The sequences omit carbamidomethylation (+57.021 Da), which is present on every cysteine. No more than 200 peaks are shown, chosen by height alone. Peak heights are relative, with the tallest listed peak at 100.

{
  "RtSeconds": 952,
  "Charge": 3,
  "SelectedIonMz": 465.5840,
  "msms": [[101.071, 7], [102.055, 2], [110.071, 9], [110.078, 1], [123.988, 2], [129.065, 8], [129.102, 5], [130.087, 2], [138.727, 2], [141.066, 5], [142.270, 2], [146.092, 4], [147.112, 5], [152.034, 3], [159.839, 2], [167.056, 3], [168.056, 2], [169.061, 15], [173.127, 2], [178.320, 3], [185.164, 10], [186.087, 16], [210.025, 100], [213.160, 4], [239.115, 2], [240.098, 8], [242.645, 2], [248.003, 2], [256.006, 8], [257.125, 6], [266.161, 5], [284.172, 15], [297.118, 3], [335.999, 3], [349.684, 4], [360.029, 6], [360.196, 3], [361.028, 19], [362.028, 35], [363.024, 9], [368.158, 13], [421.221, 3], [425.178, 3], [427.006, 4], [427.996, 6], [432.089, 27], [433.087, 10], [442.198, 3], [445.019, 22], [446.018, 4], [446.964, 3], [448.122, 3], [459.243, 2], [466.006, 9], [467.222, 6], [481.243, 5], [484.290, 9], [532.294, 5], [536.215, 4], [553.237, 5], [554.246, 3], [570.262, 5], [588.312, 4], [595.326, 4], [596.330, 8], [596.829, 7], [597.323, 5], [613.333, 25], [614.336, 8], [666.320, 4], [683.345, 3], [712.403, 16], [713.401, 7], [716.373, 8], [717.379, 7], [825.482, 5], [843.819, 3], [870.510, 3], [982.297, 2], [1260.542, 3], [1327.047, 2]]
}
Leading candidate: GQQQQLVESLHK [99%]
Modifications: none
Chemical formula: C59H99N19O20
Mass error: -0.9 ppm
Intensity explained: 34%
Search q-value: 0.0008
Residues the ladder does not order: G1-Q2, S9-L10
Annotation: 147.112 y1, 284.172 y2, 484.290 y4, 242.645 y4++, 613.333 y5, 712.403 y6, 825.482 y7, 186.087 b2, 442.198 b4, 570.262 b5, 683.345 b6, 129.102 y1-H2O, 130.087 y1-NH3, 266.161 y2-H2O, 595.326 y5-H2O, 532.294 y9-H2O++, 596.330 y10-H2O++, 169.061 b2-NH3, 297.118 b3-NH3, 425.178 b4-NH3, 553.237 b5-NH3, 666.320 b6-NH3, 467.222 int ESLH, 101.071 imm(Q), 102.055 imm(E), 110.071 imm(H), 554.246 b5-NH3 isotope, 596.829 y10-H2O++ isotope, 614.336 y5 isotope, 713.401 y6 isotope

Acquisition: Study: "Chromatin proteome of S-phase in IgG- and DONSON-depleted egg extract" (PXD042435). The material is from Xenopus laevis. The sample: material: egg extract replicating chromatin; fraction: band 08. Proteins were subjected to digestion with trypsin. Spectra were acquired on Orbitrap Fusion Lumos.